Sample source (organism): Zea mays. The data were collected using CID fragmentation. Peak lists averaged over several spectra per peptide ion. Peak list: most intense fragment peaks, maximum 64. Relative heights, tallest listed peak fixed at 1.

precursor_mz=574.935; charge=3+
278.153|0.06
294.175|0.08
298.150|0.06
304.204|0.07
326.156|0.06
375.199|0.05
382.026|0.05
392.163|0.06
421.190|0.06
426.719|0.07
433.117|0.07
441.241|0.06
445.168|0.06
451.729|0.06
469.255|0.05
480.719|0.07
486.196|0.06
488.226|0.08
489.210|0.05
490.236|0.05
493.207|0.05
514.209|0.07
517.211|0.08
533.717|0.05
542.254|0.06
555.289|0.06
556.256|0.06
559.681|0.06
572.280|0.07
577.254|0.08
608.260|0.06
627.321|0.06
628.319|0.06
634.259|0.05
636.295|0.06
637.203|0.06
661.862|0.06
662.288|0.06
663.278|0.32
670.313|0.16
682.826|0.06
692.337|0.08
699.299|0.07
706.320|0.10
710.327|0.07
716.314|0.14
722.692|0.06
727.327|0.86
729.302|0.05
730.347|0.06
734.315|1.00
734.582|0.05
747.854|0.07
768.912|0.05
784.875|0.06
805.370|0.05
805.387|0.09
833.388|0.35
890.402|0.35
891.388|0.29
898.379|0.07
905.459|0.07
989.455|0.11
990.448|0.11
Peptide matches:
1. AGSHYFAVYGDNFFK | high
Elemental formula: C83H107N19O22 | Calculated mass: 1721.7838 Da
Assignments:
278.153|0.06 "y4^2+"
294.175|0.08 "y2"
298.150|0.06 "?"
304.204|0.07 "?"
326.156|0.06 "?"
375.199|0.05 "?"
382.026|0.05 "?"
392.163|0.06 "?"
421.190|0.06 "?"
426.719|0.07 "?"
433.117|0.07 "?"
441.241|0.06 "y3"
445.168|0.06 "?"
451.729|0.06 "?"
469.255|0.05 "?"
480.719|0.07 "?"
486.196|0.06 "?"
488.226|0.08 "?"
489.210|0.05 "?"
490.236|0.05 "?"
493.207|0.05 "?"
514.209|0.07 "?"
517.211|0.08 "?"
533.717|0.05 "?"
542.254|0.06 "?"
555.289|0.06 "y4"
556.256|0.06 "?"
559.681|0.06 "?"
572.280|0.07 "?"
577.254|0.08 "?"
608.260|0.06 "?"
627.321|0.06 "?"
628.319|0.06 "?"
634.259|0.05 "?"
636.295|0.06 "?"
637.203|0.06 "?"
661.862|0.06 "?"
662.288|0.06 "?"
663.278|0.32 "b6"
670.313|0.16 "y5"
682.826|0.06 "?"
692.337|0.08 "?"
699.299|0.07 "?"
706.320|0.10 "b13-H2O^2+"
710.327|0.07 "y6-NH3"
716.314|0.14 "b7-H2O"
722.692|0.06 "?"
727.327|0.86 "y6"
729.302|0.05 "?"
730.347|0.06 "?"
734.315|1.00 "b7"
734.582|0.05 "?"
747.854|0.07 "?"
768.912|0.05 "?"
784.875|0.06 "?"
805.370|0.05 "?"
805.387|0.09 "a8"
833.388|0.35 "b8"
890.402|0.35 "y7"
891.388|0.29 "?"
898.379|0.07 "?"
905.459|0.07 "?"
989.455|0.11 "y8"
990.448|0.11 "y8 M+1"